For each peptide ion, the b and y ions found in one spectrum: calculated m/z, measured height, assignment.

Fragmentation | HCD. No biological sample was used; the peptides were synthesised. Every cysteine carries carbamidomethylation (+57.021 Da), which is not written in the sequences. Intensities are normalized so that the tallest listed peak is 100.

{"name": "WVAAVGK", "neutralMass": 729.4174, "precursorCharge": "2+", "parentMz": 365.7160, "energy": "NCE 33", "m_z": [147.113, 204.134, 286.155, 303.203, 374.240, 445.277, 544.345], "h": [37, 100, 5, 44, 25, 34, 16], "assignment": ["y(1)", "y(2)", "b(2)", "y(3)", "y(4)", "y(5)", "y(6)"]}

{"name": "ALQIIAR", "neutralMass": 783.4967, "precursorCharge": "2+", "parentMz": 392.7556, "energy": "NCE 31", "m_z": [175.119, 185.128, 246.156, 300.695, 313.187, 357.237, 359.240, 426.271, 472.324, 600.383, 610.392, 713.467], "h": [29, 41, 25, 4, 16, 7, 40, 2, 84, 100, 1, 1], "assignment": ["y(1)", "b(2)", "y(2)", "y(5)++", "b(3)", "y(6)++", "y(3)", "b(4)", "y(4)", "y(5)", "b(6)", "y(6)"]}

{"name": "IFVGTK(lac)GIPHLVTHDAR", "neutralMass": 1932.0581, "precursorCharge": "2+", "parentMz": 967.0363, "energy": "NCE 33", "m_z": [175.119, 246.156, 261.160, 360.228, 361.183, 417.250, 474.754, 498.242, 518.297, 523.281, 599.290, 698.358, 708.391, 718.413, 718.419, 758.915, 775.435, 787.426, 811.442, 836.960, 888.519, 910.494, 948.501, 1045.554, 1122.631, 1158.638, 1215.659, 1235.715, 1334.783, 1415.775, 1516.823, 1573.844, 1672.913, 1687.917], "h": [6, 29, 15, 1, 4, 2, 1, 5, 2, 8, 12, 8, 2, 3, 3, 1, 6, 4, 6, 5, 3, 2, 4, 100, 2, 5, 21, 2, 3, 8, 3, 10, 3, 2], "assignment": ["y(1)", "y(2)", "b(2)", "b(3)", "y(3)", "b(4)", "y(8)++", "y(4)", "b(5)", "y(9)++", "y(5)", "y(6)", "y(12)++", "b(6)", "b(13)++", "y(13)++", "b(7)", "y(14)++", "y(7)", "y(15)++", "b(8)", "y(16)++", "y(8)", "y(9)", "b(10)", "y(10)", "y(11)", "b(11)", "b(12)", "y(12)", "y(13)", "y(14)", "y(15)", "b(15)"]}

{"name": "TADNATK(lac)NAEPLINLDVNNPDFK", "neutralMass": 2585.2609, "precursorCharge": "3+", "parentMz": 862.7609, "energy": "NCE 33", "m_z": [147.113, 173.092, 294.181, 506.261, 620.304, 734.347, 833.415, 948.442, 959.443, 1061.526, 1088.485, 1175.569, 1288.653, 1298.622], "h": [66, 21, 43, 100, 16, 32, 30, 95, 30, 35, 45, 68, 32, 24], "assignment": ["y(1)", "b(2)", "y(2)", "y(4)", "y(5)", "y(6)", "y(7)", "y(8)", "b(9)", "y(9)", "b(10)", "y(10)", "y(11)", "b(12)"]}

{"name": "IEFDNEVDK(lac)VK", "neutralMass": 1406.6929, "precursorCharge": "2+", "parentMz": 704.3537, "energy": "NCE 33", "m_z": [147.113, 243.134, 246.181, 446.297, 561.324, 583.290, 660.393, 789.435, 903.478, 1018.505, 1165.573, 1294.616], "h": [37, 100, 15, 39, 64, 4, 47, 27, 45, 59, 99, 29], "assignment": ["y(1)", "b(2)", "y(2)", "y(3)", "y(4)", "y(9)++", "y(5)", "y(6)", "y(7)", "y(8)", "y(9)", "y(10)"]}

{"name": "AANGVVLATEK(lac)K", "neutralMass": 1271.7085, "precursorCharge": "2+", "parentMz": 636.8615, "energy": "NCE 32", "m_z": [143.081, 147.113, 347.229, 381.224, 430.758, 476.271, 577.319, 601.343, 648.356, 696.404, 761.440, 860.509, 959.577, 1016.599], "h": [45, 24, 34, 1, 3, 7, 33, 1, 76, 3, 94, 100, 15, 10], "assignment": ["b(2)", "y(1)", "y(2)", "y(6)++", "y(7)++", "y(3)", "y(4)", "y(11)++", "y(5)", "b(8)", "y(6)", "y(7)", "y(8)", "y(9)"]}

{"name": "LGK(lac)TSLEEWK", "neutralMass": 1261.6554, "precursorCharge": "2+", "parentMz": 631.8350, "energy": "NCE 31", "m_z": [147.113, 171.113, 280.158, 333.192, 371.229, 462.235, 465.743, 472.277, 546.782, 575.293, 591.277, 704.361, 791.393, 801.435, 892.441, 1092.557, 1149.579], "h": [67, 25, 1, 54, 73, 19, 1, 6, 19, 4, 20, 12, 83, 6, 100, 11, 72], "assignment": ["y(1)", "b(2)", "b(5)++", "y(2)", "b(3)", "y(3)", "b(8)++", "b(4)", "y(8)++", "y(9)++", "y(4)", "y(5)", "y(6)", "b(7)", "y(7)", "y(8)", "y(9)"]}